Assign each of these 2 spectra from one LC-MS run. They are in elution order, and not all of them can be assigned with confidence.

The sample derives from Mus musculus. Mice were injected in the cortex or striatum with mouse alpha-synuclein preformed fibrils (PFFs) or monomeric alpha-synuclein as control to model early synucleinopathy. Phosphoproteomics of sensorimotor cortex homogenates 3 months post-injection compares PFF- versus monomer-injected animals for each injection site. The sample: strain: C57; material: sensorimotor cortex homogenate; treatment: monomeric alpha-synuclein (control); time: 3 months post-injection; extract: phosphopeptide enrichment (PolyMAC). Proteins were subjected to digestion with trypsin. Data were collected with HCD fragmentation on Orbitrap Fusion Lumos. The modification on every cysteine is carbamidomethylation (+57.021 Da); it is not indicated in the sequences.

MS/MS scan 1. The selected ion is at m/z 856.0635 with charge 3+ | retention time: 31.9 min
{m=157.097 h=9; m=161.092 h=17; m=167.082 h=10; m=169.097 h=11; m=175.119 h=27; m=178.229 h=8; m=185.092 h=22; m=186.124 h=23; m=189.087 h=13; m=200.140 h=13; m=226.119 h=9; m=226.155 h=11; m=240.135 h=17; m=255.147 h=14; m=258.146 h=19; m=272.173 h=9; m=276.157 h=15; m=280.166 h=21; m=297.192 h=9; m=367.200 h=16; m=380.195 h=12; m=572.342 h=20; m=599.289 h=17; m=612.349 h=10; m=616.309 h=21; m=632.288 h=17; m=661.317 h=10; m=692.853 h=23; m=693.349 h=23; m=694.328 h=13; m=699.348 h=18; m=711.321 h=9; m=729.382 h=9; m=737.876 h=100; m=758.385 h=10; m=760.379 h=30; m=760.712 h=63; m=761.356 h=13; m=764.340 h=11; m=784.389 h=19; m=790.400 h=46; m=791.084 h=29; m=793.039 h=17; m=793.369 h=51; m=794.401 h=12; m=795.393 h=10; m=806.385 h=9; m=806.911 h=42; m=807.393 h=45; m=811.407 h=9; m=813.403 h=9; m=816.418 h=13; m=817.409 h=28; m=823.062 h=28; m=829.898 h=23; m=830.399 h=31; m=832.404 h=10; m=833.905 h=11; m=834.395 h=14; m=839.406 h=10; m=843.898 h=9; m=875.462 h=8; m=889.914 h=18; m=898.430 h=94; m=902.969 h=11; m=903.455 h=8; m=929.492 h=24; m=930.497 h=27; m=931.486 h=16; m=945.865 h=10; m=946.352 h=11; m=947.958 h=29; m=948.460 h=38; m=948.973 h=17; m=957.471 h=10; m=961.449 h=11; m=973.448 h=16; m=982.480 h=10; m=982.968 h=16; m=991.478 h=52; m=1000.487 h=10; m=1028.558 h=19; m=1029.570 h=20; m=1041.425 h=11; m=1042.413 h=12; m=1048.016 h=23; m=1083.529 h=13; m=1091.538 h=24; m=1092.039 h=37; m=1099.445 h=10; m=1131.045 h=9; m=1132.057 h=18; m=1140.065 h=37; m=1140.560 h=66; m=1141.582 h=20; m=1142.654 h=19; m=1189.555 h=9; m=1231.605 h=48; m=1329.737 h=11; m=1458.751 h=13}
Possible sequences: {"STPSLSVHS[Phospho]DSRPPSSTYQQAPR isolated at M+1": "highly likely, 85%"}
PTMs: phosphorylation on S9
Formula: C104H166N33O41P
Calculated mass: 2564.1657 Da
Matched intensity: 40%
Species: Mus musculus
Matched peaks: a2 at 161.092; y1 at 175.119; b2 at 189.087; y2-NH3 at 255.147; a3 at 258.146; y2 at 272.173; y11++ at 616.309; y13++ at 737.876; y21+++ at 793.039; y21+++ M+1 at 793.369; y14++ at 795.393; precursor-H3PO4+++ at 823.062; y15-H3PO4++ at 829.898; y15-H3PO4++ M+1 at 830.399; y16-H3PO4++ at 898.430; y17-H3PO4++ at 947.958; y17-H3PO4++ M+1 at 948.460; y18-H3PO4++ at 991.478; y19-H3PO4++ at 1048.016; y20-H3PO4++ at 1091.538; y20-H3PO4++ M+1 at 1092.039; y21-H3PO4++ at 1140.065; y21-H3PO4++ M+1 at 1140.560; y11 at 1231.605

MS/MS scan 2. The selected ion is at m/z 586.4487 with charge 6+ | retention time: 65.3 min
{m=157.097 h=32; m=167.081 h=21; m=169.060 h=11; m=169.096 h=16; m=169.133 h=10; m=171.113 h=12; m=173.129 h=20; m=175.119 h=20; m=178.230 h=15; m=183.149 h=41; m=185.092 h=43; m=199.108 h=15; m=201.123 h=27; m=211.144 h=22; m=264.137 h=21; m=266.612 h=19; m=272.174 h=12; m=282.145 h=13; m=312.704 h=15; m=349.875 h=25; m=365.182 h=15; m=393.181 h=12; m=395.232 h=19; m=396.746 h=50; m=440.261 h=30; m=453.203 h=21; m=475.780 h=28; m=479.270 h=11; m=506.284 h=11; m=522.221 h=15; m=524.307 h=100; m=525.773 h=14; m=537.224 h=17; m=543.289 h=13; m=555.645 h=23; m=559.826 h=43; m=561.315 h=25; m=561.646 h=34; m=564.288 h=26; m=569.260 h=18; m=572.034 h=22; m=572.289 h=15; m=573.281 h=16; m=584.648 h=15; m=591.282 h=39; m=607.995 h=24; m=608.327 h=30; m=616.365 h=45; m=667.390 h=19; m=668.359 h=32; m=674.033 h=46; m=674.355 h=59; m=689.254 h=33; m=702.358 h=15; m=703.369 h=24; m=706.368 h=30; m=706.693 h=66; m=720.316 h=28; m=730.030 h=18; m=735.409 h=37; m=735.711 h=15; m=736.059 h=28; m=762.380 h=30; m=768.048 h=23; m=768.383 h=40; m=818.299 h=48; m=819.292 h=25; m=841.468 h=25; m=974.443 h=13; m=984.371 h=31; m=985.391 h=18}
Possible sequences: {"TPS[Phospho]PPEEPS[Phospho]PLPSPTASPN[Deamidated]HTLAPASPAPVRPR": "more likely than not, 65%", "TPS[Phospho]PPEEPSPLPSPTAS[Phospho]PNHTLAPASPAPVRPR isolated at M+1": "less likely, 10%", "TPS[Phospho]PPEEPSPLPS[Phospho]PTASPNHTLAPASPAPVRPR isolated at M+1": "less likely, 5%", "TPS[Phospho]PPEEPS[Phospho]PLPSPTASPNHTLAPASPAPVRPR isolated at M+1": "less likely, 5%"}
Matched peaks, taking the likeliest candidate: a2 at 171.113; y1 at 175.119; b2 at 199.108; int PSP-H2O at 264.137; y2 at 272.174; int PSP at 282.145; y5++ at 312.704; y10+++ at 349.875; b4-H3PO4 at 365.182; int PLPS at 395.232; y7++ at 396.746; y8++ at 440.261; y9++ at 475.780; y10++ at 524.307; y11++ at 559.826; y16+++ at 561.315; y16+++ M+1 at 561.646; int PTASPN[Deamidated] at 569.260; b6-H3PO4 at 591.282; y12++ at 616.365; b6 at 689.254; b7-H3PO4 at 720.316; b7 at 818.299; y16++ at 841.468; b9-H3PO4 at 984.371